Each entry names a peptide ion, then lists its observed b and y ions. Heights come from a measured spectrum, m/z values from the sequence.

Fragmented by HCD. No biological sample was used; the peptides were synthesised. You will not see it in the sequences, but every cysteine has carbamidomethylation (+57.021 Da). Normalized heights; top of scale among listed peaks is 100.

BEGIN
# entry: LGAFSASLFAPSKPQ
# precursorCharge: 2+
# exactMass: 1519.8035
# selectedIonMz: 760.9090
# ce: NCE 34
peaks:
147.076 [6%] y1+
171.113 [48%] b2+
242.150 [54%] b3+
244.129 [76%] y2+
372.224 [22%] y3+
389.218 [5%] b4+
459.256 [6%] y4+
476.250 [5%] b5+
547.287 [4%] b6+
556.309 [100%] y5+
627.346 [38%] y6+
634.320 [4%] b7+
640.338 [2%] y12++
747.404 [2%] b8+
774.414 [20%] y7+
887.499 [9%] y8+
894.472 [1%] b9+
974.531 [19%] y9+
1045.568 [12%] y10+
1132.600 [19%] y11+
1279.668 [5%] y12+
1350.705 [1%] y13+
1407.727 [2%] y14+
END

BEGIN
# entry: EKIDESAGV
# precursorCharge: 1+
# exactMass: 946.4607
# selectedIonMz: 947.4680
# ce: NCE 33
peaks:
175.108 [13%] y2+
246.145 [13%] y3+
258.145 [55%] b2+
371.229 [100%] b3+
486.256 [62%] b4+
615.298 [36%] b5+
690.330 [7%] y7+
702.330 [18%] b6+
773.368 [35%] b7+
818.425 [11%] y8+
830.389 [11%] b8+
END

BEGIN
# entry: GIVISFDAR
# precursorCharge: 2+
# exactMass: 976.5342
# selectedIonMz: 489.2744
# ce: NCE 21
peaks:
171.113 [24%] b2+
175.119 [1%] y1+
246.156 [8%] y2+
270.181 [59%] b3+
354.687 [4%] y6++
361.183 [4%] y3+
383.265 [12%] b4+
404.222 [24%] y7++
470.297 [5%] b5+
508.251 [18%] y4+
595.283 [100%] y5+
617.366 [1%] b6+
708.367 [84%] y6+
732.393 [1%] b7+
807.436 [41%] y7+
END

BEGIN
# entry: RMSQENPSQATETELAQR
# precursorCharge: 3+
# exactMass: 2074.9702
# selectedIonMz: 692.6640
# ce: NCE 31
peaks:
175.119 [10%] y1+
288.149 [3%] b2+
303.178 [9%] y2+
373.666 [10%] b6++
374.215 [13%] y3+
465.709 [7%] b8++
487.299 [18%] y4+
503.239 [11%] b4+
529.738 [2%] b9++
565.256 [17%] b10++
616.341 [18%] y5+
632.282 [24%] b5+
665.833 [5%] y12++
717.389 [42%] y6+
746.325 [100%] b6+
846.432 [29%] y7+
930.410 [17%] b8+
947.479 [39%] y8+
1018.516 [36%] y9+
1058.468 [12%] b9+
1129.505 [15%] b10+
1146.575 [18%] y10+
1233.607 [2%] y11+
END

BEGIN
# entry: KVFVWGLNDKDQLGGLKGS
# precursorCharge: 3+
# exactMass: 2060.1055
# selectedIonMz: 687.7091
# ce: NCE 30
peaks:
106.050 [33%] y1+
163.071 [11%] y2+
228.171 [42%] b2+
291.166 [68%] y3+
375.239 [19%] b3+
474.307 [33%] b4+
518.293 [40%] y6+
616.318 [19%] y12++
631.377 [25%] y7+
701.370 [44%] y14++
759.436 [33%] y8+
794.410 [68%] y15++
829.438 [21%] b15++
843.944 [35%] y16++
874.463 [48%] y9+
885.981 [22%] b16++
917.478 [100%] y17++
967.013 [40%] y18++
END